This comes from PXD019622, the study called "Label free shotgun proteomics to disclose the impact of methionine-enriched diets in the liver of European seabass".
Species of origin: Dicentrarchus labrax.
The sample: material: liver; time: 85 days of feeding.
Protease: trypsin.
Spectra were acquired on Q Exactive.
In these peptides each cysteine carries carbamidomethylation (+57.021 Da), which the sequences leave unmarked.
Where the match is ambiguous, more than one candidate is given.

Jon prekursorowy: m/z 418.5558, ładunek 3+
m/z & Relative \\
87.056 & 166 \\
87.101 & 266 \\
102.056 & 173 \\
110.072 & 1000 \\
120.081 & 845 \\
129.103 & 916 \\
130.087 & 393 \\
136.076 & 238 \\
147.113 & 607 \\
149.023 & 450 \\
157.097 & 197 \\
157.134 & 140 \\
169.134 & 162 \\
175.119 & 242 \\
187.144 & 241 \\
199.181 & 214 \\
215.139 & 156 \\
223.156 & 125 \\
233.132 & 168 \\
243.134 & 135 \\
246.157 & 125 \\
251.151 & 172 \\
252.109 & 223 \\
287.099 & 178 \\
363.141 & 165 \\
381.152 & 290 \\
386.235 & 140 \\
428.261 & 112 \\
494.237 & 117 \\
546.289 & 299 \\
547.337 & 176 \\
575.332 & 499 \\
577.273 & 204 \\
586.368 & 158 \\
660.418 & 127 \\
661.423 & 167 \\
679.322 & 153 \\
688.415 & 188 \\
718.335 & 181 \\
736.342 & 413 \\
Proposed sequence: HNEITIDGNLK [0.99]
Modified residues: none
Molecular formula: C53H88N16O19
Monoisotopic mass: 1252.6412 Da
Explained intensity: 43%
Protein: Canalicular multispecific organic anion transporter 1 (abcc2, A0A8P4K7F6)
Residues: 1221-1231
Species: Dicentrarchus labrax
Observed mass: 1252.646 Da
Annotation: immonium H at 110.072, y1-H2O at 129.103, y1 at 147.113, y1-NH3 at 130.087, y5 at 546.289, b3 at 381.152, b2 at 252.109, b5-H2O at 577.273, int(DGN) at 287.099, immonium E at 102.056, immonium N at 87.056, b3-H2O at 363.141, b4 at 494.237